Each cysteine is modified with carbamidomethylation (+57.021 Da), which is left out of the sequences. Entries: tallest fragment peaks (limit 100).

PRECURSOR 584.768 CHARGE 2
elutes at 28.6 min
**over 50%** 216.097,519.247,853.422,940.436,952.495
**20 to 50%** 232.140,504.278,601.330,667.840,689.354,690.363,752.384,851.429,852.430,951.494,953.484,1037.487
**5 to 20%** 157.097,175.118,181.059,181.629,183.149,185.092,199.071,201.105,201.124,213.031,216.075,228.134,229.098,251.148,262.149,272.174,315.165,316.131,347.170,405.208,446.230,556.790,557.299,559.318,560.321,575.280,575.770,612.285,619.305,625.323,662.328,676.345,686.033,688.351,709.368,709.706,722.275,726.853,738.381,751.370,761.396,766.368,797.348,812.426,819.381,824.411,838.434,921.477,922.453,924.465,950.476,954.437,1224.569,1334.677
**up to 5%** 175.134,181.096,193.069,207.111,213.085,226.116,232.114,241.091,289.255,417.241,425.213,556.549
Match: MPSSFDVTER (high, 99%)
Modified residues: none
Monoisotopic mass: 1167.5230 Da
Intensity explained: 25%
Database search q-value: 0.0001
Taxon: Saccharomyces cerevisiae
Neutral mass: 1167.521 Da
Stretches of unproven order: T8-E9
Assignments: y1 = 175.12 | a2 = 201.11 | b2 = 229.10 | b3 = 316.13 | y3 = 405.21 | y4 = 504.28 | y9 2+ = 519.25 | precursor-H2O 2+ = 575.77 | y5 = 619.31 | y6 = 766.37 | y8 = 940.44 | y9 = 1037.49

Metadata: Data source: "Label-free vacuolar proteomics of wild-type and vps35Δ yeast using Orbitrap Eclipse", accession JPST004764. Source organism: Saccharomyces cerevisiae. Peptides were produced with trypsin as the protease. The measurements used Orbitrap Eclipse as the mass spectrometer and HCD for fragmentation.